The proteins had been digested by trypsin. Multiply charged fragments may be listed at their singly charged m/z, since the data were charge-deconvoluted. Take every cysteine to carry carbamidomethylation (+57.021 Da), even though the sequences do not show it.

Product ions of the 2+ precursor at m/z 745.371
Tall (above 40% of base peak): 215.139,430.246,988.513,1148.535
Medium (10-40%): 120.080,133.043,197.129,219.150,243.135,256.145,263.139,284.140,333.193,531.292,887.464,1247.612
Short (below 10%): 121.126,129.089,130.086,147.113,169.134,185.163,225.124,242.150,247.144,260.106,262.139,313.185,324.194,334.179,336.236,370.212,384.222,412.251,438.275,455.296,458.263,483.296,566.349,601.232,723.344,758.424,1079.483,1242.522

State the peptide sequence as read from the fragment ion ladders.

Since the precursor at m/z 745.371 has charge 2+, its neutral mass is 1488.727 Da.

From the C-terminus, the y series, with water plus one proton (19.018) as its origin:
y1 147.113: +128.095 = K
y2 333.193: +186.080 = W
y3 430.246: +97.053 = P
y4 531.292: +101.046 = T
y6 758.424: +227.132 = perhaps A + R, or L/I + N, or Q + V (order unknown)
y7 887.464: +129.040 = E
y8 988.513: +101.049 = T
y9 1148.535: +160.022 = C(+57.02)
y10 1247.612: +99.077 = V
MH+ - last y ion: 242.12 = perhaps E + L/I, or K + N (order unknown)

Together the steps give <242.12>VCTE<227.132>TPWK, with each open stretch written as its mass.

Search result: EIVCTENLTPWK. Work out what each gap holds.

EI accounts for the 242.12 gap (calc. 242.127).
NL accounts for the 227.132 gap (calc. 227.127).
The peptide's calculated mass is 1488.728 Da.

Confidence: very strong
Peak annotations:
m/z 430.246: y3+
m/z 215.139: a2+
m/z 1148.535: y9+
m/z 988.513: y8+
m/z 1247.612: y10+
m/z 243.135: b2+
m/z 284.140: internal PW
m/z 531.292: y4+
m/z 256.145: internal PW-CO
m/z 887.464: y7+
m/z 333.193: y2+
m/z 133.043: immonium C(cam)
m/z 260.106: internal VC
m/z 758.424: y6+
m/z 225.124: b2-H2O+
m/z 147.113: y1+
m/z 324.194: b3-H2O+
m/z 130.086: y1-NH3+